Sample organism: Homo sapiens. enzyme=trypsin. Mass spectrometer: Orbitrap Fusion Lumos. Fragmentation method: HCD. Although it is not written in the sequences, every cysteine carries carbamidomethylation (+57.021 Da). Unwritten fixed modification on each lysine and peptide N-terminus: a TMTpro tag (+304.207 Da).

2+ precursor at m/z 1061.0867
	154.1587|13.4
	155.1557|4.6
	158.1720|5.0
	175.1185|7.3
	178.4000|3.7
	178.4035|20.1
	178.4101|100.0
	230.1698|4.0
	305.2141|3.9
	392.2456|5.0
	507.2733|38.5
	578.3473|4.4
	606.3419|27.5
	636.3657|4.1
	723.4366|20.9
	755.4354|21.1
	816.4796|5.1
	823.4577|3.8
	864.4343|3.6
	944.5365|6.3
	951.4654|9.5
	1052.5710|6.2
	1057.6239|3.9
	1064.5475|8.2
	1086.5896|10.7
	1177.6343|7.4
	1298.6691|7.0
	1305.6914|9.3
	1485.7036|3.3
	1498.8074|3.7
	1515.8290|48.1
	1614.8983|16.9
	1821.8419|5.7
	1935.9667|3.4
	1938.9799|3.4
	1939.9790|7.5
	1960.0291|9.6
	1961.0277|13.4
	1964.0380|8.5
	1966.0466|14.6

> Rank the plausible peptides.
  SDVPIQLLSATNQFQR - 99%

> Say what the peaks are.
175.1185 [y1+ +R]; 864.4343 [y7+]; 951.4654 [y8+ +S]; 1064.5475 [y9+ +L]; 1177.6343 [y10+ +L]; 1305.6914 [y11+ +Q]; 1515.8290 [y13+ +PI]; 1614.8983 [y14+ +V]; 392.2456 [b1+ +S]; 507.2733 [b2+ +D]; 606.3419 [b3+ +V]; 816.4796 [b5+ +PI]; 944.5365 [b6+ +Q]; 1057.6239 [b7+ +L]; 1498.8074 [y13-NH3+]; 578.3473 [a3+]; 1052.5710 [precursor-NH3++]; 305.2141 [cleaved tag]

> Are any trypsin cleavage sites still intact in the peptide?
Zero.